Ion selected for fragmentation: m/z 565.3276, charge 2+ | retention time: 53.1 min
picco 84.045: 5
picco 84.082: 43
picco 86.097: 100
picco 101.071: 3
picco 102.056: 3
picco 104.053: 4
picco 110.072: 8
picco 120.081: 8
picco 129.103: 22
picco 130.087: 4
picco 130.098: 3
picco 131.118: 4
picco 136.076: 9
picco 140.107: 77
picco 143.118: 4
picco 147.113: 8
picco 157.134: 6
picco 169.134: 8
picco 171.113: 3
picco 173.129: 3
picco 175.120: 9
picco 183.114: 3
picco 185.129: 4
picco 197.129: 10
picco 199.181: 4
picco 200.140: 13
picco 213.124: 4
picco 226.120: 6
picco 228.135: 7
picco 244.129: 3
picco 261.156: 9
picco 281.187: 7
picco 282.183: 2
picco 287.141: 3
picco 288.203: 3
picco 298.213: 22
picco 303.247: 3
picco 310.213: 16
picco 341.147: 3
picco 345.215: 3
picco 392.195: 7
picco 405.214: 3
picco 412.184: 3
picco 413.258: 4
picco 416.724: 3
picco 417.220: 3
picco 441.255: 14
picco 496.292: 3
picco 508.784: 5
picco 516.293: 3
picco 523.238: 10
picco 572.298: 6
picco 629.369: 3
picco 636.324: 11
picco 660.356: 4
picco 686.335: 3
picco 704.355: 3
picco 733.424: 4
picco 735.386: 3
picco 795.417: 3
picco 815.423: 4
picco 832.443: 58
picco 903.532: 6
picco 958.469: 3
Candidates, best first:
* IK(+56.03)PVLMMNK, probability 0.90
Error: +0.7 ppm | Cleavages seen: 8 of 8 | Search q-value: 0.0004 | Organism: Homo sapiens | Order not shown by the fragments: none
Assignments: 86.097 -> L/I immonium, 832.443 -> y7, 84.082 -> K-17 immonium, 129.103 -> y1-18, 298.213 -> b2, 310.213 -> int PVL, 441.255 -> int PVLM, 636.324 -> y5, 197.129 -> int PV, 523.238 -> y4, 261.156 -> y2, 169.134 -> int PV-28, 147.113 -> y1, 281.187 -> b2-17, 392.195 -> y3, 572.298 -> int PVLMM, 508.784 -> y8^2+, 130.087 -> y1-17, 815.423 -> y7-17, 104.053 -> M immonium, 735.386 -> y6, 244.129 -> y2-17, 686.335 -> int PVLMMN, 416.724 -> y7^2+, 282.183 -> int K(+56.03)P

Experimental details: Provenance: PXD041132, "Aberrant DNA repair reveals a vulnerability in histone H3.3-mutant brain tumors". This sample is of Homo sapiens origin. Sample conditions: strain: U2OS; material: cells (histone gel bands from total extract). The digesting enzyme was trypsin. Note that the data were acquired on Q Exactive HF with HCD fragmentation.